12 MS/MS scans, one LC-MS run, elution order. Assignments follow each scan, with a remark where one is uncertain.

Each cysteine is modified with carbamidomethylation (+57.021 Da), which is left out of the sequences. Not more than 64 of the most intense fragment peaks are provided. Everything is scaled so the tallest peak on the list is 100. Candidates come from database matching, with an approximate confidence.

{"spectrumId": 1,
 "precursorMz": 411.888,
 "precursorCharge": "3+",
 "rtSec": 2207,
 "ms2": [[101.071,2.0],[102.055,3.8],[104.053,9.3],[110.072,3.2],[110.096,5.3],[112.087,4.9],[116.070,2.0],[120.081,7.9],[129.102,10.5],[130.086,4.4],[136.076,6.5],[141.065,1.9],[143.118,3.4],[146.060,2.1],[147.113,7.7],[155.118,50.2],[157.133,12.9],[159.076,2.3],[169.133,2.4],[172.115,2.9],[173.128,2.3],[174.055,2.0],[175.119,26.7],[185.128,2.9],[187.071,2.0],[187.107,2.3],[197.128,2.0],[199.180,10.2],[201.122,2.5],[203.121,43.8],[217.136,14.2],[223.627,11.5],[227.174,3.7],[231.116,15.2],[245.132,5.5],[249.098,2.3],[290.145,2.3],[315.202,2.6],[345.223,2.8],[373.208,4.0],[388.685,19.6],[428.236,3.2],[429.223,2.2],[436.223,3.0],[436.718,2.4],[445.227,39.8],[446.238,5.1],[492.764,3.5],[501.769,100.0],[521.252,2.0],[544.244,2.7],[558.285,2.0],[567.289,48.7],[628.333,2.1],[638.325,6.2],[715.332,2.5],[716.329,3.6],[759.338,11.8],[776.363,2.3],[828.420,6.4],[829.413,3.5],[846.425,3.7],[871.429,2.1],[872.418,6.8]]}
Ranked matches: {"VMILSQDRDR via the M+1 peak": 0.99}
Modified residues: none | Elemental formula: C50H89N17O17S | Calculated mass: 1231.6343 Da | Matched intensity: 69%
Peaks accounted for: 175.119 (y1) | 290.145 (y2) | 223.627 (y3++) | 776.363 (y6) | 388.685 (y6++) | 445.227 (y7++) | 501.769 (y8++) | 567.289 (y9++) | 231.116 (b2) | 428.236 (y3-H2O) | 429.223 (y3-NH3) | 544.244 (y4-NH3) | 759.338 (y6-NH3) | 871.429 (y7-H2O) | 872.418 (y7-NH3) | 436.223 (y7-H2O++) | 436.718 (y7-NH3++) | 492.764 (y8-H2O++) | 558.285 (y9-H2O++) | 521.252 (b9-NH3++) | 203.121 (a2) | 173.128 (int LS-CO) | 199.180 (int IL-CO) | 201.122 (int LS) | 217.136 (int MI-CO) | 227.174 (int IL) | 245.132 (int MI) | 101.071 (immonium Q) | 104.053 (immonium M) | 112.087 (immonium R-NH3)

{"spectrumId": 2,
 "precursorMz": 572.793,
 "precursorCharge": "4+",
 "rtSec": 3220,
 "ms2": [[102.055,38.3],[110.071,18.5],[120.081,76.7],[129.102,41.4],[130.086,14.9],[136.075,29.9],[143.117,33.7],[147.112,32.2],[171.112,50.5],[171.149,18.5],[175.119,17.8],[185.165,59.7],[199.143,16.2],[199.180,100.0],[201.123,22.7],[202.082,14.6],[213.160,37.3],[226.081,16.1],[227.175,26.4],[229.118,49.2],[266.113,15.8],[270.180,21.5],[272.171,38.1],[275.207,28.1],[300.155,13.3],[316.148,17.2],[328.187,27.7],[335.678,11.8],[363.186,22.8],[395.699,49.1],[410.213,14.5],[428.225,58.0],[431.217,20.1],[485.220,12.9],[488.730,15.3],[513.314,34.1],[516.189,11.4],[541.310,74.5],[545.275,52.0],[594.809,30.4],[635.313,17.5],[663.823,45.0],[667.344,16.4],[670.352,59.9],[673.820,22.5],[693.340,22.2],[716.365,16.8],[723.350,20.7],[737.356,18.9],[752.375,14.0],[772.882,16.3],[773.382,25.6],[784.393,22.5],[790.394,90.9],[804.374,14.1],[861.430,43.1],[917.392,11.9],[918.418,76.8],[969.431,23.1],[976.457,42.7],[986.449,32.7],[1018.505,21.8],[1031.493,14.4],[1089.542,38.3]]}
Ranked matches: {"RPSSIENSDLVLDAPSSEDKK via the M+1 peak": 0.99}
Modified residues: none | Elemental formula: C95H159N27O38 | Calculated mass: 2286.1339 Da | Matched intensity: 58% | Protein match: ubiquitinyl hydrolase 1 (AXG93_3128s1050, A0A176WDZ8)
Peaks accounted for: 147.112 (y1) | 275.207 (y2) | 693.340 (y6) | 790.394 (y7) | 395.699 (y7++) | 861.430 (y8) | 431.217 (y8++) | 976.457 (y9) | 488.730 (y9++) | 1089.542 (y10) | 545.275 (y10++) | 594.809 (y11++) | 752.375 (y14++) | 428.225 (b4) | 541.310 (b5) | 670.352 (b6) | 335.678 (b6++) | 784.393 (b7) | 986.449 (b9) | 129.102 (y1-H2O) | 130.086 (y1-NH3) | 410.213 (b4-H2O) | 969.431 (b9-NH3) | 485.220 (b9-NH3++) | 513.314 (a5) | 185.165 (int LV-CO) | 201.123 (int SI) | 202.082 (int NS) | 213.160 (int LV) | 229.118 (int DL) | 300.155 (int LDA) | 316.148 (int SDL) | 328.187 (int DLV) | 516.189 (int PSSED) | 102.055 (immonium E)

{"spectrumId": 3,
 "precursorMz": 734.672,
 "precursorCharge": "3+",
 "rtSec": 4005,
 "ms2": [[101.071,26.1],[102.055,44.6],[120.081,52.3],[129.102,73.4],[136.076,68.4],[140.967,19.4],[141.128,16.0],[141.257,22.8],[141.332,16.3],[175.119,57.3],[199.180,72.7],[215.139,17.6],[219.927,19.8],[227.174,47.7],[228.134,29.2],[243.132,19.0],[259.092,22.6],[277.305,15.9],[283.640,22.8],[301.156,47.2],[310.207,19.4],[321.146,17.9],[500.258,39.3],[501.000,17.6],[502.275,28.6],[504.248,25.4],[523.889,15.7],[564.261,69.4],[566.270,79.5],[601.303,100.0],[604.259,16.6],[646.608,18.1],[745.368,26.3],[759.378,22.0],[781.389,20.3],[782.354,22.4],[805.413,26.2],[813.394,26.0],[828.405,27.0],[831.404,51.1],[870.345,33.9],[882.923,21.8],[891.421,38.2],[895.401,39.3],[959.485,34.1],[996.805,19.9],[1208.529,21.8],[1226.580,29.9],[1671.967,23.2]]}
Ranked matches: {"KIYVWDYEEESGTPSNQR via the M+1 peak": 0.85, "something unlisted": 0.15}
Modified residues: none | Elemental formula: C97H141N25O34 | Calculated mass: 2200.0073 Da | Matched intensity: 29%
Peaks accounted for: 175.119 (y1) | 504.248 (y4) | 601.303 (y5) | 301.156 (y5++) | 759.378 (y7) | 805.413 (b6) | 1226.580 (b9) | 828.405 (y8-H2O) | 101.071 (immonium Q) | 102.055 (immonium E) | 136.076 (immonium Y)

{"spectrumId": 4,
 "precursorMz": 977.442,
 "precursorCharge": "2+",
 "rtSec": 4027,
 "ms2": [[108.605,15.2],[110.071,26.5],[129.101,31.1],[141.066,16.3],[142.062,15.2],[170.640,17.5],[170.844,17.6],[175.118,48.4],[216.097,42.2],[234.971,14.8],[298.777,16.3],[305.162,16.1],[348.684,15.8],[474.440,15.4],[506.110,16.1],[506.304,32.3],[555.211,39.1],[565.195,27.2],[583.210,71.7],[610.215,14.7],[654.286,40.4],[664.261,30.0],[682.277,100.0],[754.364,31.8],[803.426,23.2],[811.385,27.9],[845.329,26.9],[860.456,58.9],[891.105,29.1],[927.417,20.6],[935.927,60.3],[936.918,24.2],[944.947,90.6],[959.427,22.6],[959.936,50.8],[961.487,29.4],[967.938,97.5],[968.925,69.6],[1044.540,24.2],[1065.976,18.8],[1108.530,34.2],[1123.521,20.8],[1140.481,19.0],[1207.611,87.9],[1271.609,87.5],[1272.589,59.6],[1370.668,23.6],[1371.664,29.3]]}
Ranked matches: {"ESDNHVYM[+15.9949]TGPAEIAFR via the M+1 peak": 0.99}
Modified residues: oxidation on M8 | Elemental formula: C84H125N23O29S | Calculated mass: 1951.8734 Da | Matched intensity: 51%
Peaks accounted for: 175.118 (y1) | 506.304 (y4) | 803.426 (y7) | 860.456 (y8) | 961.487 (y9) | 1108.530 (y10) | 1271.609 (y11) | 1370.668 (y12) | 754.364 (y13++) | 811.385 (y14++) | 583.210 (b5) | 682.277 (b6) | 845.329 (b7) | 305.162 (y2-NH3) | 1044.540 (y10-CH4SO) | 565.195 (b5-H2O) | 664.261 (b6-H2O) | 555.211 (a5) | 967.938 (precursor-H2O++) | 110.071 (immonium H) | 1371.664 (y12 isotope)

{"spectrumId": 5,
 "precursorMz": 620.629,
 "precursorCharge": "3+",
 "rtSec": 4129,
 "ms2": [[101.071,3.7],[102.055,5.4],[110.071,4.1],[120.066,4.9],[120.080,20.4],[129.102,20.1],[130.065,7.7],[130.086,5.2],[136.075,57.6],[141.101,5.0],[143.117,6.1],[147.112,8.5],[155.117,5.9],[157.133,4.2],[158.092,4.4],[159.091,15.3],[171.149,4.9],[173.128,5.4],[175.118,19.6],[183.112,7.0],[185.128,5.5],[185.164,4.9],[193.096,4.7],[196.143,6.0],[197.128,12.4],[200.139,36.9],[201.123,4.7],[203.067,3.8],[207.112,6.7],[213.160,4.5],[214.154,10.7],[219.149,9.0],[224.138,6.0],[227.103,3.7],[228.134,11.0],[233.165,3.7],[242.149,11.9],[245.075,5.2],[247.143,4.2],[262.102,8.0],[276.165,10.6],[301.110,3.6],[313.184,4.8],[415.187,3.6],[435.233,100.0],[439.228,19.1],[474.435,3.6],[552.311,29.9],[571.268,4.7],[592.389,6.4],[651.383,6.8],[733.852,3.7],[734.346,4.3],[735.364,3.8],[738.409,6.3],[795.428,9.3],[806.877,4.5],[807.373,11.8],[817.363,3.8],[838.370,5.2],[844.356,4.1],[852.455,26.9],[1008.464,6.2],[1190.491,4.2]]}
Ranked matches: {"GKNDAWDGYGGSVIYTR via the M+1 peak": 0.99}
Modified residues: none | Elemental formula: C82H119N23O27 | Calculated mass: 1857.8646 Da | Matched intensity: 33% | Protein match: VDE lipocalin domain-containing protein (AXG93_2024s1050, A0A176VKS1)
Peaks accounted for: 175.118 (y1) | 276.165 (y2) | 439.228 (y3) | 552.311 (y4) | 651.383 (y5) | 738.409 (y6) | 795.428 (y7) | 852.455 (y8) | 415.187 (b4) | 844.356 (b8) | 158.092 (y1-NH3) | 1190.491 (b12-H2O) | 301.110 (int NDA) | 136.075 (immonium Y) | 159.091 (immonium W)

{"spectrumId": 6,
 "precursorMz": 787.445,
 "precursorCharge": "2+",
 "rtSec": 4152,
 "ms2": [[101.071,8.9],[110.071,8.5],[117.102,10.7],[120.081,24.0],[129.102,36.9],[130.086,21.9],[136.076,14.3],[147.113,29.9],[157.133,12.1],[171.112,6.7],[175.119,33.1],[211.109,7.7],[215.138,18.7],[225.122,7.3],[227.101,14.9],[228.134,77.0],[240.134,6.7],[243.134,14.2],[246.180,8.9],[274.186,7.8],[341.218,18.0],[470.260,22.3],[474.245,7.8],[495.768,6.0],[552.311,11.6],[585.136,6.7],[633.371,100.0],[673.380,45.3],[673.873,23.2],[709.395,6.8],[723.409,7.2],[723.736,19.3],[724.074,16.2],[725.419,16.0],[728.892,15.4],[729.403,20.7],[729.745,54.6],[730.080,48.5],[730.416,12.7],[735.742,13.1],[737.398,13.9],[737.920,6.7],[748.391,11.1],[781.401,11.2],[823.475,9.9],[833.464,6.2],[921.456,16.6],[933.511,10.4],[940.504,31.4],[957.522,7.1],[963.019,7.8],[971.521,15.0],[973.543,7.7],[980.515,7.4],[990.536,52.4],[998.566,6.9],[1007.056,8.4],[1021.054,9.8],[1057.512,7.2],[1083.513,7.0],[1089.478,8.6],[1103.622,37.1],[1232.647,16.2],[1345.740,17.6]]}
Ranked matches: {"VQLELGGKDPVYVR via the M+1 peak": 0.99}
Modified residues: none | Elemental formula: C71H117N19O21 | Calculated mass: 1571.8671 Da | Matched intensity: 51% | Protein match: Aldehyde dehydrogenase domain-containing protein (AXG93_3217s1330, A0A176VWI3)
Peaks accounted for: 175.119 (y1) | 274.186 (y2) | 633.371 (y5) | 748.391 (y6) | 933.511 (y8) | 990.536 (y9) | 495.768 (y9++) | 1103.622 (y10) | 552.311 (y10++) | 1232.647 (y11) | 1345.740 (y12) | 673.380 (y12++) | 737.398 (y13++) | 228.134 (b2) | 341.218 (b3) | 470.260 (b4) | 940.504 (b9) | 728.892 (y13-NH3++) | 211.109 (b2-NH3) | 171.112 (int LG) | 215.138 (int LE-CO) | 225.122 (int LE-H2O) | 243.134 (int LE) | 101.071 (immonium Q) | 136.076 (immonium Y)

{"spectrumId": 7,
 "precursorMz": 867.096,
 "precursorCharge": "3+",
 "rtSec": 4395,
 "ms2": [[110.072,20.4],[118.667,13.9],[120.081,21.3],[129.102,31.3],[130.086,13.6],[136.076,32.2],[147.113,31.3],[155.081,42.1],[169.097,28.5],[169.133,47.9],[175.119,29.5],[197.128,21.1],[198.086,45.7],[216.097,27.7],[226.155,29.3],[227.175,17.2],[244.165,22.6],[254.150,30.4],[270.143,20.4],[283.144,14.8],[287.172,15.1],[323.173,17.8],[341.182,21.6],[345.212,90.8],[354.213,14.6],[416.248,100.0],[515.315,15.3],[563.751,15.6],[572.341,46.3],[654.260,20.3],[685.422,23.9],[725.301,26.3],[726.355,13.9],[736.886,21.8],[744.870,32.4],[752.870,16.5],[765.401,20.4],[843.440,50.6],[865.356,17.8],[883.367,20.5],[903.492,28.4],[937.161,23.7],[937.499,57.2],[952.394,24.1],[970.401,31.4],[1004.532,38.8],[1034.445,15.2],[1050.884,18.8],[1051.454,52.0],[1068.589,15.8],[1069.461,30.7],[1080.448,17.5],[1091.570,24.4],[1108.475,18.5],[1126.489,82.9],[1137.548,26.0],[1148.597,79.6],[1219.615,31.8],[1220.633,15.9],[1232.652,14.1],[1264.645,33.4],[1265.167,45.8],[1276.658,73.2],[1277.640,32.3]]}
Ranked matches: {"GAEQHMASASVGPVGAGSTSMLGVAPTK via the M+1 peak": 0.99}
Modified residues: none | Elemental formula: C108H180N32O38S2 | Calculated mass: 2597.2578 Da | Matched intensity: 70%
Peaks accounted for: 147.113 (y1) | 345.212 (y3) | 416.248 (y4) | 515.315 (y5) | 572.341 (y6) | 685.422 (y7) | 903.492 (y9) | 1004.532 (y10) | 1091.570 (y11) | 1148.597 (y12) | 1219.615 (y13) | 1276.658 (y14) | 736.886 (y16++) | 765.401 (y17++) | 937.499 (y21++) | 654.260 (b6) | 725.301 (b7) | 883.367 (b9) | 970.401 (b10) | 1069.461 (b11) | 1126.489 (b12) | 563.751 (b12++) | 129.102 (y1-H2O) | 130.086 (y1-NH3) | 865.356 (b9-H2O) | 952.394 (b10-H2O) | 1051.454 (b11-H2O) | 1108.475 (b12-H2O) | 155.081 (int GP) | 169.097 (int AP) | 169.133 (int PV-CO) | 197.128 (int PV) | 198.086 (int AGS-H2O) | 216.097 (int AGS) | 254.150 (int VGP) | 270.143 (int APT) | 341.182 (int SVGP) | 110.072 (immonium H)

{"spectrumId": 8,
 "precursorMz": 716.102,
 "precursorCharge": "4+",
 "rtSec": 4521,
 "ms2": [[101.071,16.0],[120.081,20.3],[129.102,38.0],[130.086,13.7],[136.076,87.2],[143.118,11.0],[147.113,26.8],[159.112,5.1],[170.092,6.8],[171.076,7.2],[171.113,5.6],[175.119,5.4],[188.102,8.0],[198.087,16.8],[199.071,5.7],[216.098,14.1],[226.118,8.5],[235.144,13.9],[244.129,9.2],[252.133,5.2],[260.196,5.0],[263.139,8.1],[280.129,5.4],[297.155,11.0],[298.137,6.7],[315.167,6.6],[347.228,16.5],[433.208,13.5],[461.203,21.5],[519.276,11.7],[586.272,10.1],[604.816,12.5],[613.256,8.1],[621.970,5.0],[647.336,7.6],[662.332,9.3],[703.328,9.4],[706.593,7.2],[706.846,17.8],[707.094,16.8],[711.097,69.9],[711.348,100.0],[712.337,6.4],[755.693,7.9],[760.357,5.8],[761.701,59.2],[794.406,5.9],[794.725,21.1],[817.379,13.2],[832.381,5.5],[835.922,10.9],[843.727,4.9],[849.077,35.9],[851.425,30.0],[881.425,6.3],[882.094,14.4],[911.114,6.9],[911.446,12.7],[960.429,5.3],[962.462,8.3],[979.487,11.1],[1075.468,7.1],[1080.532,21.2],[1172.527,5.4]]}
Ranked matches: {"QSVYVPRDEDFSIDKTQGFQGDSLK via the M+2 peak": 0.99}
Modified residues: none | Elemental formula: C125H191N33O44 | Calculated mass: 2858.3723 Da | Matched intensity: 84% | Protein match: Lipoxygenase (AXG93_2507s1220, A0A176W5K5)
Peaks accounted for: 147.113 (y1) | 260.196 (y2) | 347.228 (y3) | 519.276 (y5) | 647.336 (y6) | 794.406 (y7) | 851.425 (y8) | 979.487 (y9) | 1080.532 (y10) | 604.816 (y11++) | 662.332 (y12++) | 835.922 (y15++) | 761.701 (y20+++) | 794.725 (y21+++) | 849.077 (y22+++) | 882.094 (y23+++) | 911.114 (y24+++) | 216.098 (b2) | 315.167 (b3) | 129.102 (y1-H2O) | 130.086 (y1-NH3) | 962.462 (y9-NH3) | 198.087 (b2-H2O) | 199.071 (b2-NH3) | 297.155 (b3-H2O) | 298.137 (b3-NH3) | 461.203 (b4-NH3) | 1172.527 (b10-NH3) | 586.272 (b10-H2O++) | 703.328 (b12-H2O++) | 760.357 (b13-NH3++) | 817.379 (b14-H2O++) | 881.425 (b15-H2O++) | 101.071 (a1) | 188.102 (a2) | 711.097 (precursor-H2O++++) | 711.348 (precursor-NH3++++) | 235.144 (int VY-CO) | 244.129 (int DK) | 263.139 (int VY) | 613.256 (int PRDED) | 120.081 (immonium F) | 136.076 (immonium Y) | 911.446 (y24+++ isotope)

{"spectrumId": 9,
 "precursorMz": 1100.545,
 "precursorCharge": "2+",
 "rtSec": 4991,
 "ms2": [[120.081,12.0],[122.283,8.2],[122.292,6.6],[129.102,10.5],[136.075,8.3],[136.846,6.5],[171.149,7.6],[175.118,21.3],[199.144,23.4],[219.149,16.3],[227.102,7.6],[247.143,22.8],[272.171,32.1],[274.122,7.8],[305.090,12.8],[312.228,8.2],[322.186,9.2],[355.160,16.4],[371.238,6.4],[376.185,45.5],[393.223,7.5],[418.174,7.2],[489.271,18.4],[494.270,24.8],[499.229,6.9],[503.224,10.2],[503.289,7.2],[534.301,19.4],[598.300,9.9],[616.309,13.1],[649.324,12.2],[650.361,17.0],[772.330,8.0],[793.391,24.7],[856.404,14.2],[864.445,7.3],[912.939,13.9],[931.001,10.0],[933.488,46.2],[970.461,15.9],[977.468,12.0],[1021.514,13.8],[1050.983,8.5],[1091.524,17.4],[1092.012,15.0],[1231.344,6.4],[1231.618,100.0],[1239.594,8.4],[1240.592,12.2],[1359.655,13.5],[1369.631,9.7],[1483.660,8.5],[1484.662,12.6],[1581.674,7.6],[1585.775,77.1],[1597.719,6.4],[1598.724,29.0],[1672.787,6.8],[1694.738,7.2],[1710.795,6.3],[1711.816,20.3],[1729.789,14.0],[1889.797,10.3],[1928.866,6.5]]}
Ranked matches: {"VFEILNDEFNN[+0.9840]SKDYVPR": 0.65, "VFEILNDEFN[+0.9840]NSKDYVPR": 0.25}
Protein match: 2-oxoglutarate dehydrogenase, mitochondrial (AXG93_4188s1010, A0A176WDE6)
Peaks accounted for (top candidate): 175.118 (y1) | 272.171 (y2) | 371.238 (y3) | 534.301 (y4) | 649.324 (y5) | 864.445 (y7) | 1240.592 (y10) | 1369.631 (y11) | 1484.662 (y12) | 856.404 (y14++) | 912.939 (y15++) | 977.468 (y16++) | 1050.983 (y17++) | 247.143 (b2) | 376.185 (b3) | 489.271 (b4) | 1928.866 (b16) | 1581.674 (y13-NH3) | 219.149 (a2) | 1091.524 (precursor-H2O++) | 1092.012 (precursor-NH3++) | 120.081 (immonium F) | 136.075 (immonium Y)

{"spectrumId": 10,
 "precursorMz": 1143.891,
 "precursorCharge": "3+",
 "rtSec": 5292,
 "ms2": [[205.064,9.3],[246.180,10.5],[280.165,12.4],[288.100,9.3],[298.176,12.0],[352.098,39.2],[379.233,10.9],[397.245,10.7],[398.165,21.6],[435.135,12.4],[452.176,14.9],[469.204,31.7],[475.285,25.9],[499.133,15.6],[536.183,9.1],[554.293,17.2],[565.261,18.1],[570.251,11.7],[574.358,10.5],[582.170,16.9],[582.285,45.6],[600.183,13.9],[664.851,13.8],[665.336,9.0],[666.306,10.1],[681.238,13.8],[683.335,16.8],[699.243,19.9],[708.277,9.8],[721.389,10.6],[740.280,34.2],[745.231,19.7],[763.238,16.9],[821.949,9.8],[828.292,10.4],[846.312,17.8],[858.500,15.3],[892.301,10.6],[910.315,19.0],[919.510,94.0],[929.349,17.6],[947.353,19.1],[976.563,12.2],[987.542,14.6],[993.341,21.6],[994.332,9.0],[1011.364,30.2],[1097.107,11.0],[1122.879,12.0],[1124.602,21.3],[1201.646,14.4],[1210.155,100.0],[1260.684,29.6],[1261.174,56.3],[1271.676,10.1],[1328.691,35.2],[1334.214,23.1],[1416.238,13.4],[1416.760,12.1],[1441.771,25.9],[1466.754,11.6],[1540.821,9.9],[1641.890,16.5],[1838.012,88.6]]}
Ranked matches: {"M[+31.9898]GMM[+15.9949]TYFTPEGNAIPVTVIGFHEGNIVTQVK": 0.75, "MGM[+31.9898]M[+15.9949]TYFTPEGNAIPVTVIGFHEGNIVTQVK": 0.15, "something unlisted": 0.10}
Peaks accounted for (top candidate): 246.180 (y2) | 475.285 (y4) | 574.358 (y5) | 858.500 (y8) | 987.542 (y9) | 1124.602 (y10) | 1271.676 (y11) | 1328.691 (y12) | 664.851 (y12++) | 1441.771 (y13) | 721.389 (y13++) | 1540.821 (y14) | 1641.890 (y15) | 1838.012 (y17) | 919.510 (y17++) | 1097.107 (y21++) | 1210.155 (y23++) | 1260.684 (y24++) | 1334.214 (y25++) | 352.098 (b3) | 499.133 (b4) | 600.183 (b5) | 763.238 (b6) | 910.315 (b7) | 1011.364 (b8) | 554.293 (y10-NH3++) | 1201.646 (y23-NH3++) | 435.135 (b4-CH4SO) | 536.183 (b5-CH4SO) | 582.170 (b5-H2O) | 699.243 (b6-CH4SO) | 745.231 (b6-H2O) | 846.312 (b7-CH4SO) | 892.301 (b7-H2O) | 993.341 (b8-H2O) | 280.165 (int PVT-H2O) | 298.176 (int PVT) | 397.245 (int PVTV) | 398.165 (int PEGN) | 469.204 (int PEGNA) | 582.285 (int PEGNAI)

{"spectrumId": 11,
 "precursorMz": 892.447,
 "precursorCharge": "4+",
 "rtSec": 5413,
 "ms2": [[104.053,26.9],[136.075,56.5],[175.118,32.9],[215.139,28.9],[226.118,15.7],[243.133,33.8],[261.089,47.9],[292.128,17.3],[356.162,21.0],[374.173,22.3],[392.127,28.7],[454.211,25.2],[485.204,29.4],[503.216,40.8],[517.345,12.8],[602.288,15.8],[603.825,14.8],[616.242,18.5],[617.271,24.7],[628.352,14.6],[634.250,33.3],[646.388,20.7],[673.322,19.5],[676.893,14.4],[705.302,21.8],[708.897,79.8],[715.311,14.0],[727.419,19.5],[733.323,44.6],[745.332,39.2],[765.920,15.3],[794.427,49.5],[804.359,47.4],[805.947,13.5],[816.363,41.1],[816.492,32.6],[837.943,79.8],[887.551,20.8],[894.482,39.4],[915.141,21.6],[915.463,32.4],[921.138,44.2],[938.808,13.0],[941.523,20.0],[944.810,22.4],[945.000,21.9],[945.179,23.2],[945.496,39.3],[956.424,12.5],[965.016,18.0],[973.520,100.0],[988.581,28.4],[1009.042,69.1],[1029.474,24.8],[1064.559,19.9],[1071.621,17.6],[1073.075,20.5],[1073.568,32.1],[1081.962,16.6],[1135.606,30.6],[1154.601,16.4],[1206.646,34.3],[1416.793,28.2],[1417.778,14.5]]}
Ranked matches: {"EIMEMVAPAGPMYQAGTLSGNPLAM[+15.9949]TAGIETLKR via the M+2 peak": 0.99}
Modified residues: oxidation on M25 | Elemental formula: C153H254N40O49S4 | Calculated mass: 3563.7496 Da | Matched intensity: 82% | Protein match: glutamate-1-semialdehyde 2,1-aminomutase (MARPO_0094s0038, A0A2R6WG96)
Peaks accounted for: 175.118 (y1) | 517.345 (y4) | 646.388 (y5) | 816.492 (y7) | 988.581 (y9) | 1135.606 (y10) | 1206.646 (y11) | 603.825 (y11++) | 1416.793 (y13) | 708.897 (y13++) | 765.920 (y14++) | 794.427 (y15++) | 837.943 (y16++) | 894.482 (y17++) | 945.000 (y18++) | 973.520 (y19++) | 1009.042 (y20++) | 1073.075 (y21++) | 1154.601 (y22++) | 921.138 (y27+++) | 944.810 (y28+++) | 243.133 (b2) | 374.173 (b3) | 503.216 (b4) | 634.250 (b5) | 733.323 (b6) | 804.359 (b7) | 1029.474 (b10) | 676.893 (y13-CH4SO++) | 805.947 (y16-CH4SO++) | 941.523 (y19-CH4SO++) | 965.016 (y19-NH3++) | 1064.559 (y21-NH3++) | 356.162 (b3-H2O) | 485.204 (b4-H2O) | 616.242 (b5-H2O) | 715.311 (b6-H2O) | 215.139 (a2) | 226.118 (int PAG) | 261.089 (int ME) | 292.128 (int YQ) | 392.127 (int MEM) | 454.211 (int PAGPM) | 617.271 (int PAGPMY) | 104.053 (immonium M) | 136.075 (immonium Y) | 945.496 (y18++ isotope) | 1073.568 (y21++ isotope)

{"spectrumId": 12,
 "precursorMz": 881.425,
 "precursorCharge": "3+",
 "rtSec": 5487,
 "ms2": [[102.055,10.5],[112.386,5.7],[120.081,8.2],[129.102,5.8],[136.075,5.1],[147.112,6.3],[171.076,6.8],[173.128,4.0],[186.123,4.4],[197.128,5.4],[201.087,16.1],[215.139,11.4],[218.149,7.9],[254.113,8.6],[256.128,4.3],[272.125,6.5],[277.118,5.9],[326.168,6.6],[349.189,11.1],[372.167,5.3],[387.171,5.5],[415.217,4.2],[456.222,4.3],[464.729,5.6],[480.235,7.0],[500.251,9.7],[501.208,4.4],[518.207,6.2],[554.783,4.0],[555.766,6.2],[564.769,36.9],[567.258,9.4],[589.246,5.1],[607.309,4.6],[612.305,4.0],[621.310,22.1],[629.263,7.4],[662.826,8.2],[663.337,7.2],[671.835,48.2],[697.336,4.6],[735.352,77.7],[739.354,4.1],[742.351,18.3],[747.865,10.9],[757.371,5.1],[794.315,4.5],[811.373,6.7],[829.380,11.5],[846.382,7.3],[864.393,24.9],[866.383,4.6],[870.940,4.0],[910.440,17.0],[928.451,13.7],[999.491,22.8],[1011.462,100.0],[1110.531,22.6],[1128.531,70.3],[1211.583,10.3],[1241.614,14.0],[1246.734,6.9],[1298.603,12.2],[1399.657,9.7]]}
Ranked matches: {"AYHEQLSVAEITSTVFEPASMMAK via the M+2 peak": 0.90}
Modified residues: none | Elemental formula: C116H182N28O38S2 | Calculated mass: 2639.2611 Da | Matched intensity: 88% | Protein match: Tubulin alpha chain (AXG93_2953s1050, A0A176WM50)
Peaks accounted for: 147.112 (y1) | 218.149 (y2) | 349.189 (y3) | 480.235 (y4) | 567.258 (y5) | 735.352 (y7) | 864.393 (y8) | 1011.462 (y9) | 1110.531 (y10) | 555.766 (y10++) | 1211.583 (y11) | 1298.603 (y12) | 1399.657 (y13) | 372.167 (b3) | 501.208 (b4) | 629.263 (b5) | 742.351 (b6) | 829.380 (b7) | 928.451 (b8) | 464.729 (b8++) | 999.491 (b9) | 500.251 (b9++) | 1128.531 (b10) | 564.769 (b10++) | 1241.614 (b11) | 621.310 (b11++) | 671.835 (b12++) | 129.102 (y1-H2O) | 846.382 (y8-H2O) | 747.865 (y14-H2O++) | 811.373 (b7-H2O) | 910.440 (b8-H2O) | 612.305 (b11-H2O++) | 662.826 (b12-H2O++) | 197.128 (int IT-H2O) | 201.087 (int AE) | 215.139 (int IT) | 256.128 (int PAS) | 277.118 (int FE) | 387.171 (int PASM) | 415.217 (int AEIT) | 518.207 (int PASMM) | 589.246 (int PASMMA) | 102.055 (immonium E) | 120.081 (immonium F) | 136.075 (immonium Y)

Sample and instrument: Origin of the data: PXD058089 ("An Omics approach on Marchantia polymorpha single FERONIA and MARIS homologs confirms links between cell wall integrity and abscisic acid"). The material is from Marchantia polymorpha. Recorded for this sample: run type: fraction series; material: thallus with rhizoids; pooled conditions: Tak-1, Tak-2, Mpfer-1, Mpmri-1; extract: strong cation exchange fractionation; fraction: SCX fraction 8. The peptides result from digestion with trypsin. Tandem mass spectra were obtained on Q Exactive Plus by means of HCD fragmentation.